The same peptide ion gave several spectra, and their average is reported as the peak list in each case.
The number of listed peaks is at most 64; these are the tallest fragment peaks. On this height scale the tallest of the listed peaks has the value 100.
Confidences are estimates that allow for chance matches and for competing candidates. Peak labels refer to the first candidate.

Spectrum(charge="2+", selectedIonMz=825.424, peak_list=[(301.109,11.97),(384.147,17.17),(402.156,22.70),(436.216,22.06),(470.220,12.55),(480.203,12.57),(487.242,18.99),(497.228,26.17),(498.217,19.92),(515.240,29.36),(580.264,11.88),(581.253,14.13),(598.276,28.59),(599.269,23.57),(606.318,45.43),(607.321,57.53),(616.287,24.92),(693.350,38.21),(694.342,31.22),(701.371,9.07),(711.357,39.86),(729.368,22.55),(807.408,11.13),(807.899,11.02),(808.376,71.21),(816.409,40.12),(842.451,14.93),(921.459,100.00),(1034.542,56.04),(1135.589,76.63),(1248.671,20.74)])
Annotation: {"y4": 436.216, "y6 +GI": 606.318, "y7 +S": 693.350, "y8 +D": 808.376, "y9 +I": 921.459, "y10 +I": 1034.542, "y11 +T": 1135.589, "y12 +L": 1248.671, "b3 +AN(+0.98)N": 301.109, "b4 +T": 402.156, "b5 +L": 515.240, "b6 +T": 616.287, "b7 +I": 729.368, "b8 +I": 842.451, "b4-H2O": 384.147, "b5-H2O": 497.228, "b5-NH3": 498.217, "b6-H2O": 598.276, "b7-H2O": 711.357, "a5": 487.242, "a7": 701.371, "p-H2O++": 816.409, "y7 M+1": 694.342}
Putative peptide: AN(+0.98)NTLTIIDSGIGMTK
How sure: toss-up, 55%
Alternative assignments: ANN(+0.98)TLTIIDSGIGMTK - toss-up, 45%
These differ only in where the modification sits.

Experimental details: The sample comes from Zea mays. Fragmentation type: CID.